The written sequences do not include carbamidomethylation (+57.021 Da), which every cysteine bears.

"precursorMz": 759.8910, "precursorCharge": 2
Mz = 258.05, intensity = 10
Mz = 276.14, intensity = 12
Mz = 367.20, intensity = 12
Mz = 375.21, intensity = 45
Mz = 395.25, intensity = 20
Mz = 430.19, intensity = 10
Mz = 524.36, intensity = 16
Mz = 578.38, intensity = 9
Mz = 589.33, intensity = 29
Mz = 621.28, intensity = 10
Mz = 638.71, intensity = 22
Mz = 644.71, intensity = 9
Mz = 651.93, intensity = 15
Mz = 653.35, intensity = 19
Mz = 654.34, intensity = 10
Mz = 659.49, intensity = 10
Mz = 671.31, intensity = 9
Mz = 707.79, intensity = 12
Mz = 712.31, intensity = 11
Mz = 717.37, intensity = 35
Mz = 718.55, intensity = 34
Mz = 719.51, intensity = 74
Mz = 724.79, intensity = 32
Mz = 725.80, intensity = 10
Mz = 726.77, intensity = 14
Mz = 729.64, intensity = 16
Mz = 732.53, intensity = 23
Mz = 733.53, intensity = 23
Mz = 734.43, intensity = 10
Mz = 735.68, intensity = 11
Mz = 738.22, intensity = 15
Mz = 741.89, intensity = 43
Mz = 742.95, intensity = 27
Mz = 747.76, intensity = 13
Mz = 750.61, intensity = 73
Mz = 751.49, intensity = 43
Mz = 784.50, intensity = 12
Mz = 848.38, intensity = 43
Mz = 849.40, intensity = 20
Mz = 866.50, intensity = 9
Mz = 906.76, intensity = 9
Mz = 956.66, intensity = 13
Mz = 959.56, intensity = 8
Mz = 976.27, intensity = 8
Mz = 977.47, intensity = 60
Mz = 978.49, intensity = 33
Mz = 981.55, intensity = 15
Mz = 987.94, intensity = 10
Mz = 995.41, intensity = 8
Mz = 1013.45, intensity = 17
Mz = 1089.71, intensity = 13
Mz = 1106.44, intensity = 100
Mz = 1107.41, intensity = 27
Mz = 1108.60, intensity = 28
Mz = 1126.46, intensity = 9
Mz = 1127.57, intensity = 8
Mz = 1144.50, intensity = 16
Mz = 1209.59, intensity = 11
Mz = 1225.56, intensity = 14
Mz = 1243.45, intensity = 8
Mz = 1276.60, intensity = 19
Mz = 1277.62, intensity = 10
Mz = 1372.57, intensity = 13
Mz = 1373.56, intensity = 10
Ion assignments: y2 +EK 276.14, y3 +V 375.21, y5 +TI 589.33, y6 +Q 717.37, y7 +M 848.38, y8 +E 977.47, y9 +E 1106.44, y11 +GL 1276.60, b6 671.31, b10 1144.50, b11 +V 1243.45, b12 +E 1372.57, b4-H2O 395.25, b6-H2O 653.35, b9-H2O 1013.45, b10-H2O 1126.46, b11-H2O 1225.56, precursor-H2O++ 750.61, b6-H2O isotope 654.34, y7 isotope 849.40, y8 isotope 978.49, y9 isotope 1107.41, y11 isotope 1277.62, b12 isotope 1373.56
Candidate: ELGLEEMQTIVEK, 99%
Modified residues: none | Molecular formula: C65H111N15O24S | Calculated monoisotopic mass: 1517.7647 Da | Mass error: +1.8 ppm | Share of listed intensity explained: 49% | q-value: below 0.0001 | Residues the ladder does not order: E1-L2, G3-L4, T9-I10

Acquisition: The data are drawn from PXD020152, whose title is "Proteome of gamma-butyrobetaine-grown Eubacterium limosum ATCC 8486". The analysed material came from Eubacterium limosum. Experimental condition: strain: ATCC 8486; genome: CP019962.1; material: cells; treatment: gamma-butyrobetaine as growth substrate; dose: 50 mM; medium: defined anaerobic low salt medium. The protease used was trypsin. These spectra were measured on Orbitrap Fusion. MS2 resolution: low (0.5 m/z tolerance).